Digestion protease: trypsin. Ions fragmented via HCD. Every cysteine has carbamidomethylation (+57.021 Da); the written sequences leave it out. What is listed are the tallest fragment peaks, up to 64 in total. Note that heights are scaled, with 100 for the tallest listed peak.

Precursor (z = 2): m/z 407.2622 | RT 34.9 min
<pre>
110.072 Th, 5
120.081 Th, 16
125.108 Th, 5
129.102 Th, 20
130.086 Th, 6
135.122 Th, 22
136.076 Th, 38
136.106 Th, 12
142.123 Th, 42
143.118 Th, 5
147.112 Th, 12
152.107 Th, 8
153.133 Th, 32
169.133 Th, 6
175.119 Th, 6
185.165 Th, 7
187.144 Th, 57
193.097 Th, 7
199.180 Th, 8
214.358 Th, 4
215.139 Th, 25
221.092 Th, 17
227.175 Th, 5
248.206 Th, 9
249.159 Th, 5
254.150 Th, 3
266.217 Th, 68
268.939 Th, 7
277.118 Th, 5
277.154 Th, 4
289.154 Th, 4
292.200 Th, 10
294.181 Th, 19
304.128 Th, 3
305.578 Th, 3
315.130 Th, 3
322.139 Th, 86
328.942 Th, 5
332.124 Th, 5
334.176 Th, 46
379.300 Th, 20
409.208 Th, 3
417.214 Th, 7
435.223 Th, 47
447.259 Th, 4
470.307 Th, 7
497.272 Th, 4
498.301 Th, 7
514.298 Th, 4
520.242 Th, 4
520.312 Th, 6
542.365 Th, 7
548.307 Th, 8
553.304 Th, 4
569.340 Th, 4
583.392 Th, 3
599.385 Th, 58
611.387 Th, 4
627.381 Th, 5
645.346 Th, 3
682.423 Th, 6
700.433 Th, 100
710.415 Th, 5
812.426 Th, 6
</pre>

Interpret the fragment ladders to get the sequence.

The 2+ precursor at m/z 407.2622 corresponds to a neutral mass of 812.510 Da.

y ions read from the C-terminal end; the starting point is water plus a proton (19.018):
y1 153.133: +134.115 = K(+6.02)
y2 266.217: +113.084 = L/I
y3 379.300: +113.083 = L/I
y4 542.365: +163.065 = Y
y5 599.385: +57.020 = G
y6 700.433: +101.048 = T
Gap between the last y ion and the whole peptide (MH+): 113.08 = L/I

The b series is read from the N-terminus and starts from a proton (1.007):
b2 215.139: +214.132 = maybe L/I + T; order not shown
b4 435.223: +220.084 = maybe G + Y; order not shown
b5 548.307: +113.084 = L/I
Final b -> MH+ less water: 247.20 = residues not identified by this step

It matches ITGYIIK[Label:13C(6)], which is 812.510 Da by calculation. The mass differences alone cannot distinguish L from I.

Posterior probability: 99%
Matched peaks: 135.122: y(1)-H2O; 136.076: imm. Y; 136.106: y(1)-NH3; 153.133: y(1); 187.144: a(2); 193.097: internal GY-CO; 199.180: internal II-CO; 215.139: b(2); 221.092: internal GY; 227.175: internal II; 248.206: y(2)-H2O; 249.159: internal YI-CO; 254.150: b(3)-H2O; 266.217: y(2); 277.154: internal YI; 304.128: internal TGY-H2O; 322.139: internal TGY; 334.176: internal GYI; 379.300: y(3); 417.214: b(4)-H2O; 435.223: b(4); 447.259: internal GYII; 520.312: a(5); 542.365: y(4); 548.307: b(5); 599.385: y(5); 682.423: y(6)-H2O; 700.433: y(6)